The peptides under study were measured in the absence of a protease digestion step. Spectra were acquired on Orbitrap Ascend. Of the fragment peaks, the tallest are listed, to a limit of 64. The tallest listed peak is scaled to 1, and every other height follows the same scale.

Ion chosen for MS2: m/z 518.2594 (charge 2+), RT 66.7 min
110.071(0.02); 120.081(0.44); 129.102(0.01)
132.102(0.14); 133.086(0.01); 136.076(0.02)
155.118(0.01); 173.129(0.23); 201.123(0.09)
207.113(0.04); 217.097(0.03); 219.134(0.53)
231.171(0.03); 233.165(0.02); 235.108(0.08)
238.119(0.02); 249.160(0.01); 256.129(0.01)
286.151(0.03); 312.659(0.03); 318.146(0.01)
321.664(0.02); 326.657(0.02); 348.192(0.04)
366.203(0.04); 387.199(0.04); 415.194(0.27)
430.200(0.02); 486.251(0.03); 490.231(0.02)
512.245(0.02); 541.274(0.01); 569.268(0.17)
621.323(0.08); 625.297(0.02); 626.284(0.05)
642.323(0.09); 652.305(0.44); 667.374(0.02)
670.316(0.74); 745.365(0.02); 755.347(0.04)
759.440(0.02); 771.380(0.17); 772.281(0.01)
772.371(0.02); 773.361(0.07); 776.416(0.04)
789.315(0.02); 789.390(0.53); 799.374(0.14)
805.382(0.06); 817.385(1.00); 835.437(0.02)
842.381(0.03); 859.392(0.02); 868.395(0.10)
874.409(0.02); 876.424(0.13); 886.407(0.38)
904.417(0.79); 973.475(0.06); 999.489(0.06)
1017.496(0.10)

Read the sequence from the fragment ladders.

For precursor m/z 518.2594 and charge 2+: neutral mass 1034.504 Da.

The y-ion series, read from the C-terminus, with a start of 19.018 (water plus a proton):
y1 132.102: +113.084 = L/I
y2 219.134: +87.032 = S
y3 366.203: +147.069 = F
y 621.323: +255.120 = a gap that this step does not resolve
Difference between MH+ and the last y ion: 414.19 = a gap that this step does not resolve

b series (read from the N-terminus; start 1.007, a proton):
b2 286.151: +285.144 = tentatively E + R, or V + W, order unknown
b3 415.194: +129.043 = E
b4 512.245: +97.051 = P
b5 569.268: +57.023 = G
b6 670.316: +101.048 = T
b7 817.385: +147.069 = F
b8 904.417: +87.032 = S
(MH+ - H2O) less the final b ion: 113.08 = L/I

Result: <gap 285.144>EPGTFSL, incomplete where a mass is shown. Read L as L or I.

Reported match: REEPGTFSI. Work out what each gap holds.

285.144 = RE (calculated 285.144)
The peptide's calculated mass is 1034.503 Da.

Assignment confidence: firm, 99%
Annotation:
F immonium	120.081
y1	132.102
y2-H2O	201.123
int(FS-CO)	207.113
int(FS-H2O)	217.097
y2	219.134
int(FS)	235.108
int(PGT-H2O)	238.119
int(PGT)	256.129
b2	286.151
b6-H2O++	326.657
y3-H2O	348.192
y3	366.203
a3	387.199
b3	415.194
int(PGTFS)	490.231
b4	512.245
a5	541.274
b5	569.268
y6	621.323
a6	642.323
b6-H2O	652.305
b6	670.316
a7	789.390
b7-H2O	799.374
b7	817.385
a8	876.424
b8-H2O	886.407
b8	904.417